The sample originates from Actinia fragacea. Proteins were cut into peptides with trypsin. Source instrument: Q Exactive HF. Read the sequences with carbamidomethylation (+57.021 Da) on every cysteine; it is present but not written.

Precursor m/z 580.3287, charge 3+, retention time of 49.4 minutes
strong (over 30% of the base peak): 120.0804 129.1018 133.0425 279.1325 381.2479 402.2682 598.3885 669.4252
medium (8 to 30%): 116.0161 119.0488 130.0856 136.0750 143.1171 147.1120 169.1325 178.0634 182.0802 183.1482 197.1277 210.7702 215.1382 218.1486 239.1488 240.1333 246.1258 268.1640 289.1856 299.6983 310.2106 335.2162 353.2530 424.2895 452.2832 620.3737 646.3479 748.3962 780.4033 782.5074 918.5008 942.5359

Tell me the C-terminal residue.
That is lysine (K).

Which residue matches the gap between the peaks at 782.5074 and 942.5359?
gap=160.0285; residue=cysteine (C) with carbamidomethylation; residue mass=160.0306

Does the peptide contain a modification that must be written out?
No modifications to list.

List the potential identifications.
QKPIGLCCIAPVLAAK
Match confidence: 99%

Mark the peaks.
y6 at 598.3885, y7 at 669.4252, C(cam) immonium at 133.0425, y1-H2O at 129.1018, b2-H2O^2 at 120.0804, y4 at 402.2682, internal PIGL at 381.2479, y8 at 782.5074, y9 at 942.5359, y3 at 289.1856, b2-NH3 at 240.1333, internal PV at 197.1277, b2-H2O at 239.1488, internal PVLAA at 452.2832, b6-NH3 at 620.3737, internal PVL at 310.2106, y6^2 at 299.6983, y1 at 147.1120, internal PV-CO at 169.1325, internal PIG at 268.1640, y1-NH3 at 130.0856, y2 at 218.1486, y7^2 at 335.2162, b7-NH3 at 780.4033